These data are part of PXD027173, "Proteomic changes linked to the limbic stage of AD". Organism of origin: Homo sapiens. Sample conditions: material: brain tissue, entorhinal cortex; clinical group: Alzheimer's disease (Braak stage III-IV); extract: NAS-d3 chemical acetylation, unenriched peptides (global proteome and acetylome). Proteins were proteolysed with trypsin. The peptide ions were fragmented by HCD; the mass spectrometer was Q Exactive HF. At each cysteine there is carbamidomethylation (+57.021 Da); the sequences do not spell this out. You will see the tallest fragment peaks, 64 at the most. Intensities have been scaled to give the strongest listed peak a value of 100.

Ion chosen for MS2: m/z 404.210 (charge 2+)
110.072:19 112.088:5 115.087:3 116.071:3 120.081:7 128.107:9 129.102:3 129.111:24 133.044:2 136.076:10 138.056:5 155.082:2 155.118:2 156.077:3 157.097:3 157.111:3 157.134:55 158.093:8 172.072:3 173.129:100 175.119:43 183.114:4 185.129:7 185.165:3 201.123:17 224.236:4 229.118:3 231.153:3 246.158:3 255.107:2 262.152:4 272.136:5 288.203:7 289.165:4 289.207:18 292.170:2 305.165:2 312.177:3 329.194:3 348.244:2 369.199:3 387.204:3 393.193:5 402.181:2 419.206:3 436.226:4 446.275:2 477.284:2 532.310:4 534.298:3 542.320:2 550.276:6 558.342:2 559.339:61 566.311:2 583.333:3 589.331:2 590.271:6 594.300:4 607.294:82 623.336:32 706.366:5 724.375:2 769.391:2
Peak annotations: 175.119 (y1 +R) | 289.165 (y2 +N) | 436.226 (y3 +F) | 550.276 (y4 +N) | 607.294 (y5 +G) | 706.366 (y6 +V) | 201.123 (b2 +TV) | 158.093 (y1-17) | 272.136 (y2-17) | 419.206 (y3-17) | 590.271 (y5-17) | 183.114 (b2-18) | 173.129 (a2) | 129.102 (internal-VG-28) | 157.097 (internal-VG) | 172.072 (internal-GN) | 112.088 (imm(R-17)) | 120.081 (imm(F))
Possible identities: {"TVGNFNR": "99%"}
Mods: none; Elemental formula: C34H54N12O11; Calculated mass: 806.4035 Da; Taxon: Homo sapiens; Termini: one end was not made by the enzyme